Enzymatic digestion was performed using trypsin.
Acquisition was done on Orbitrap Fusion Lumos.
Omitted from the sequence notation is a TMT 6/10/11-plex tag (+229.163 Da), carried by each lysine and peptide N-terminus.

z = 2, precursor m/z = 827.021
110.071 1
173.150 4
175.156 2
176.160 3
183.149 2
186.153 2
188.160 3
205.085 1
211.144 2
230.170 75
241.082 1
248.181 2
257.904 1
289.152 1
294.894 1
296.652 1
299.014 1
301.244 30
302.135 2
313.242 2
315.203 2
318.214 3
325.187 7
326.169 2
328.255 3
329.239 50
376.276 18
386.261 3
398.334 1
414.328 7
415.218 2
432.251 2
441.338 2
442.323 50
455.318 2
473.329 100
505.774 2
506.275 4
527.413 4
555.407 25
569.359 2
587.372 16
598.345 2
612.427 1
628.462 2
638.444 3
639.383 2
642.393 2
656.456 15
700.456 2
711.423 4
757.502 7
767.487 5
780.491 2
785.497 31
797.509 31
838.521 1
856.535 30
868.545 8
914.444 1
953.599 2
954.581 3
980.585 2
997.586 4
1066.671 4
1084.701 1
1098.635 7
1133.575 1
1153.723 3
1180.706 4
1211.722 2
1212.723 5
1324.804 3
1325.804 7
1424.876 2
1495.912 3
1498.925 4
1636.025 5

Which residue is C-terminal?
Lysine (K)

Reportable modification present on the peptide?
No modification to report.

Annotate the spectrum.
y2 = 473.329, intact tag = 230.170, b1 = 329.239, b2 = 442.323, y5 = 797.509, b5 = 785.497, b6 = 856.535, a1 = 301.244, b3 = 555.407, y1 = 376.276, y3 = 587.372, b4 = 656.456, y6 = 868.545, y8 = 1098.635, a5 = 757.502, internal PLN = 325.187, a2 = 414.328, b5-18 = 767.487, b9 = 1180.706, a3 = 527.413, b8 = 1066.671, y7 = 997.586, b4-18 = 638.444, y10 = 1324.804, y9 = 1211.722, y3-18 = 569.359, internal TEA = 302.135, a4 = 628.462, internal PL-28 = 183.149, y2-18 = 455.318, internal LTEA = 415.218, y4 = 700.456, internal PL = 211.144, b6-18 = 838.521

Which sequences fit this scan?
{"VLLTEAPLNPK": "99%"}

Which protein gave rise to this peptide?
Actin, cytoplasmic 1 (ACTB, O18840), residues 103 to 113 (not unique: other genes encoding it, 9).